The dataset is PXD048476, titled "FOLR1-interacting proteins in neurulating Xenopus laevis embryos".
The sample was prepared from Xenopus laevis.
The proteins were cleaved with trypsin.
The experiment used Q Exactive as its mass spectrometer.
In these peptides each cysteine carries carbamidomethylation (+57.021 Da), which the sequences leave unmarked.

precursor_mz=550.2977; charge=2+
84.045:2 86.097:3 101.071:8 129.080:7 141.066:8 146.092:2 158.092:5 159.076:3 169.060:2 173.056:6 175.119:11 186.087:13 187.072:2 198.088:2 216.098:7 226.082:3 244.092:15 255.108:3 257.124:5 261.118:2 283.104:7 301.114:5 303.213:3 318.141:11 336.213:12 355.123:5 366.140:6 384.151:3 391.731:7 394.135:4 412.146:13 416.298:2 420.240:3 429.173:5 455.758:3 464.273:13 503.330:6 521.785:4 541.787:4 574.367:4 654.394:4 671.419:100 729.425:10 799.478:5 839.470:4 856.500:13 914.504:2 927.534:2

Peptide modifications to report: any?
None.

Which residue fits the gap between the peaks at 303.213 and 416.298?
The distance between the peaks is 113.085, which fits the residue mass of leucine or isoleucine (L/I), 113.084.

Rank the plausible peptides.
NAGQPESIKR (0.99)

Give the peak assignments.
186.087 (b(2)), 175.119 (y(1)), 729.425 (y(6)), 101.071 (immonium Q), 503.330 (y(4)), 158.092 (a(2)), 541.787 (precursor-NH3++), 839.470 (y(7)-H2O), 303.213 (y(2)), 86.097 (immonium L/I), 226.082 (b(3)-NH3), 420.240 (y(7)-H2O++), 169.060 (b(2)-NH3), 914.504 (y(8)), 84.045 (immonium E-H2O), 416.298 (y(3))

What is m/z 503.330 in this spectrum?
m/z 503.330 is due to y(4), that is, the last 4 residues (SIKR), charge 1+.

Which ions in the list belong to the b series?
b2.

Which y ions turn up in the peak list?
y1, y2, y3, y4, y6 and y8.